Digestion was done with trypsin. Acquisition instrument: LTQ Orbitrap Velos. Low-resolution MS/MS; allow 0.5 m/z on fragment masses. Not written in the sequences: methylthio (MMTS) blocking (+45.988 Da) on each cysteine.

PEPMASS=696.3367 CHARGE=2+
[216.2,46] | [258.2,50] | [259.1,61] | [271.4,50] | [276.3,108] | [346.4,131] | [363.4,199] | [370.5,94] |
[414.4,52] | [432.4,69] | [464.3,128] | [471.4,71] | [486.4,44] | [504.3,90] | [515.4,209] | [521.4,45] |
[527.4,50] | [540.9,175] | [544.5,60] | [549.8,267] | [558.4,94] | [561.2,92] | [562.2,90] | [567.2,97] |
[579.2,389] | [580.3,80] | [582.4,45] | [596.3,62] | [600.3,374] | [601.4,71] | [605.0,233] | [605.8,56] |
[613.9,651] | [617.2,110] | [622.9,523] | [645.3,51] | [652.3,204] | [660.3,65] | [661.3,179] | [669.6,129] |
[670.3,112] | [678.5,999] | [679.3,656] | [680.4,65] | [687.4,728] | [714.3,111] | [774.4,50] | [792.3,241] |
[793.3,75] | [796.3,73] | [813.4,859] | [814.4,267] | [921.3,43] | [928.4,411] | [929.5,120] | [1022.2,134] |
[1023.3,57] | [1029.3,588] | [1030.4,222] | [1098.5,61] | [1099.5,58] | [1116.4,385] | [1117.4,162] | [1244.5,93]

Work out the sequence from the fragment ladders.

Precursor m/z = 696.3367, charge = 2+, neutral mass = 1390.659 Da.

y ladder (C-terminus first), start = water + proton (19.018):
y2 276.3: +257.3 = possibly A + W, or E + K/Q, or R + T (order not shown)
y4 464.3: +188.0 = possibly G + M, or S + T (order not shown)
y5 579.2: +114.9 = D
y6 678.5: +99.3 = V
y7 792.3: +113.8 = N
y8 921.3: +129.0 = E
y9 1022.2: +100.9 = T
Step from the final y ion to the whole peptide (MH+): 369.5 = residues left unassigned

b series (read from the N-terminus; start 1.007, a proton):
b ion 471.4: +470.4 = residues left unassigned
b ion 600.3: +128.9 = E
b ion 714.3: +114.0 = N
b ion 813.4: +99.1 = V
b ion 928.4: +115.0 = D
b ion 1029.3: +100.9 = T
b ion 1116.4: +87.1 = S
b ion 1244.5: +128.1 = K/Q
Final b -> MH+ less water: 129.2 = E

So far the sequence reads (369.5 Da)TENVDTS(K/Q)E, with masses in place of the unread parts.

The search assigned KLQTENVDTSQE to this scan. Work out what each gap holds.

369.5 Da is KLQ, whose residues add up to 369.238.
Peptide mass: 1390.658 Da (calculated).

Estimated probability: 0.99
Identified fragments: 678.5 -> y6, 813.4 -> b7, 687.4 -> parent-18(2+), 1029.3 -> b9, 622.9 -> b11(2+), 928.4 -> b8, 579.2 -> y5, 1116.4 -> b10, 600.3 -> b5, 814.4 -> b7+i, 792.3 -> y7, 1030.4 -> b9+i, 515.4 -> b9(2+), 1117.4 -> b10+i, 1022.2 -> y9, 464.3 -> y4, 929.5 -> b8+i, 714.3 -> b6, 276.3 -> y2, 1244.5 -> b11, 561.2 -> y5-18, 580.3 -> y5+i, 793.3 -> y7+i, 796.3 -> b7-17, 471.4 -> b4, 601.4 -> b5+i, 660.3 -> y6-18, 1098.5 -> b10-18, 259.1 -> y2-17, 1023.3 -> y9+i, 774.4 -> y7-18, 258.2 -> y2-18, 582.4 -> b5-18, 921.3 -> y8